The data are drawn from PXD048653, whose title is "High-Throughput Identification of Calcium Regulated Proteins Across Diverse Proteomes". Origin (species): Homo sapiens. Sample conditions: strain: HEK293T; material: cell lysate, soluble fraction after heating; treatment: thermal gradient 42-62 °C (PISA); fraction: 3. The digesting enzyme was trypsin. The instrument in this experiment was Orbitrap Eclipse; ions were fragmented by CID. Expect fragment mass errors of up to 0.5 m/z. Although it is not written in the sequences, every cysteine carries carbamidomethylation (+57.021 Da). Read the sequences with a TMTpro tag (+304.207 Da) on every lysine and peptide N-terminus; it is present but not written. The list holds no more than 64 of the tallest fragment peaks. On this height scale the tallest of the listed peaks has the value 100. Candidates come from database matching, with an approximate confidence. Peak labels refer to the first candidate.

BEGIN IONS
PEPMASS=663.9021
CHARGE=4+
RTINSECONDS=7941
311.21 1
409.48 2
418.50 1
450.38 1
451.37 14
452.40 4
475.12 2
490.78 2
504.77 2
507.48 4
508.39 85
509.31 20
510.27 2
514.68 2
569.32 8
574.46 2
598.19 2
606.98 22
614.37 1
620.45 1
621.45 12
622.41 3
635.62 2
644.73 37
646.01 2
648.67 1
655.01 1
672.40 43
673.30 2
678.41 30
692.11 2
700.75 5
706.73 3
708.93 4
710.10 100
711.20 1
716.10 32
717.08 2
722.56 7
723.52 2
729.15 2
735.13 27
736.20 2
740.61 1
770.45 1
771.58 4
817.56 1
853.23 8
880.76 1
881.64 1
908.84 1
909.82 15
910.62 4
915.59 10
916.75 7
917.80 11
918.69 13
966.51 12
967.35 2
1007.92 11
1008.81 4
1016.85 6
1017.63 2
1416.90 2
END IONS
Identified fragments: y2 (508.39), b11³⁺ (644.73), b13³⁺ (716.10), b12³⁺ (678.41), b14³⁺ (735.13), b10³⁺ (606.98), y2 isotope (509.31), b10²⁺ (909.82), y1 (451.37), y3 (621.45), b11²⁺ (966.51), b12-H2O²⁺ (1007.92), b9²⁺ (853.23), y4 (722.56), b12²⁺ (1016.85), b8²⁺ (771.58), y1 isotope (452.40), y3 isotope (622.41), y4 isotope (723.52), b3²⁺ (504.77)
Possible identities:
  RKDFVSEAYLITLGK 50%
  RKDFVSEAYLLTLGK 50%
Precursor neutral mass: 2651.579 Da